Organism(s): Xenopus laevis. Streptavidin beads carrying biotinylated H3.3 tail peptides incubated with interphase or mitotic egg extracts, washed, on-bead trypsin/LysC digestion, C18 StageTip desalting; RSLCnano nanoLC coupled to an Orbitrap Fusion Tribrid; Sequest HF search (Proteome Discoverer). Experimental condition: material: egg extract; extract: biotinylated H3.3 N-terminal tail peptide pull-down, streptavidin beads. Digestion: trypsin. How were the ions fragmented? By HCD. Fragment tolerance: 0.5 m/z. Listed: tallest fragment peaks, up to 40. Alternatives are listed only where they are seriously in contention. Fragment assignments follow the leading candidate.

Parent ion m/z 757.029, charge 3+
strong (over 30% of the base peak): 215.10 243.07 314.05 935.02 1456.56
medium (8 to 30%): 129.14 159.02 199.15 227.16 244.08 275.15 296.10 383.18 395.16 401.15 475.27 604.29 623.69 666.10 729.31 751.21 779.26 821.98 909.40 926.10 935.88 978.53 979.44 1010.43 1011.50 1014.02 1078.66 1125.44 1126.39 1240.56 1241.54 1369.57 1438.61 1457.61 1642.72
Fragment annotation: 215.10 -> a2; 243.07 -> b2; 275.15 -> y2; 296.10 -> b3-18; 314.05 -> b3; 383.18 -> b4-18; 401.15 -> b4; 475.27 -> y4; 604.29 -> y5; 623.69 -> y17^3; 729.31 -> y13^2; 821.98 -> y15^2; 909.40 -> y8; 935.02 -> y17^2; 978.53 -> y18^2; 1010.43 -> y9; 1011.50 -> y9+i; 1014.02 -> y19^2; 1078.66 -> y20^2; 1125.44 -> y10; 1126.39 -> y10+i; 1240.56 -> y11; 1241.54 -> y11+i; 1369.57 -> y12; 1438.61 -> y13-18; 1456.56 -> y13; 1457.61 -> y13+i; 1642.72 -> y15
Peptide matches: {"LEASPESVSEDDTGTFESLKK": 0.99}
Modified residues: none | Formula: C96H153N23O40 | Matched intensity: 79% | From protein: Biotin--protein ligase (hlcs.L, A0A1L8HCG6) | Location: 463-483 | Measured neutral mass: 2268.065 Da | Order taken from the database: P5-E6, S7-V8, G14-F16, S18-L19